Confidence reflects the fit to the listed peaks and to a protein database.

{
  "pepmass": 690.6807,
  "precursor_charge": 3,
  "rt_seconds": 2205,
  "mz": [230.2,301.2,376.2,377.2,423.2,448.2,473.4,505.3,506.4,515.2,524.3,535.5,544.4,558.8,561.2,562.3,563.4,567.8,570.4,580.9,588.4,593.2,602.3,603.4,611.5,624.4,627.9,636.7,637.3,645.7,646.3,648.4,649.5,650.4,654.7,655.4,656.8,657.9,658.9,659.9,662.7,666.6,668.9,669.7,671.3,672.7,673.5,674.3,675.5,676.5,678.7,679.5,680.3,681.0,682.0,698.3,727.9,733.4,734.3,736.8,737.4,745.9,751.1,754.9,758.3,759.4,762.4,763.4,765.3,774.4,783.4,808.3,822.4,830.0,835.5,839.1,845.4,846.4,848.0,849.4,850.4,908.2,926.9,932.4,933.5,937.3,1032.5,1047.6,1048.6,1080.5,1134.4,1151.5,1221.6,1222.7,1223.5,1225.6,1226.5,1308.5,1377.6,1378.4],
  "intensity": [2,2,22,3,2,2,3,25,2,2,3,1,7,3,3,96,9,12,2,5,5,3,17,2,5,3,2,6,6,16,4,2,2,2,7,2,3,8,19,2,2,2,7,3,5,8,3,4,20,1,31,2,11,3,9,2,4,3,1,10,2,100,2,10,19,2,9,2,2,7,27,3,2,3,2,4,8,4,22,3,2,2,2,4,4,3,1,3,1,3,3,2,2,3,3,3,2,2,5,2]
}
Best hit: [+229.1629]-DDQGLSSDSSSSLGEK[+229.1629]
Confidence: firm, 99%
Molecular formula: C78[13C]8H142N20[15N]2O36
Share of listed intensity explained: 65%
Cleavages seen: 12 of 15
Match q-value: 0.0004
Protein: Intron Large complex component GCFC2 (GCFC2, P16383)
Location: 111-126
Organism: Homo sapiens
Observed mass: 2069.020 Da
Order not shown by the fragments: D1-Q3, G4-L5
Peak labels: 376.2 = y1+, 377.2 = y1+ iso1, 505.3 = y2+, 506.4 = y2+ iso1, 524.3 = b8++, 544.4 = y3-H2O+, 558.8 = b9-H2O++, 562.3 = y3+, 563.4 = y3+ iso1, 567.8 = b9++, 588.4 = b3+, 602.3 = b10-H2O++, 645.7 = b11-H2O++, 656.8 = y11++, 675.5 = y4+, 676.5 = y4+ iso1, 698.3 = b12++, 745.9 = b13-H2O++, 754.9 = b13++, 758.3 = b5+, 759.4 = b5+ iso1, 762.4 = y5+, 763.4 = y5+ iso1, 783.4 = b14++, 845.4 = b6+, 846.4 = b6+ iso1, 848.0 = b15++, 849.4 = y6+, 850.4 = y6+ iso1, 932.4 = b7+, 1047.6 = b8+, 1048.6 = b8+ iso1, 1134.4 = b9+, 1221.6 = b10+, 1225.6 = y10+, 1226.5 = y10+ iso1, 1308.5 = b11+, 1377.6 = b12-H2O+, 1378.4 = b12-H2O+ iso1

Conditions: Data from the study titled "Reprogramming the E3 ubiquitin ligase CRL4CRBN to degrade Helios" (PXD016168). The biological material was derived from Homo sapiens. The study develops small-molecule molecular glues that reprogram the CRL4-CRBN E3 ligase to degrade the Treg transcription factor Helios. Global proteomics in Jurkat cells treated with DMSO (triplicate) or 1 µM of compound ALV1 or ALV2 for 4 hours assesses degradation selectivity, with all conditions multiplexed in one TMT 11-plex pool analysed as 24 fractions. Sample details: run type: fraction series; strain: Jurkat; material: cells; health: T-cell acute lymphoblastic leukemia cell line; time: 4 hours; tmt channels: vehicle (DMSO) x3, ALV1 1 µM, ALV2 1 µM; fraction: 2. Protein digestion was performed with trypsin. Fragment spectra were generated by CID and measured on Orbitrap Fusion Lumos. Fragment masses are of low resolution, good to about 0.5 m/z.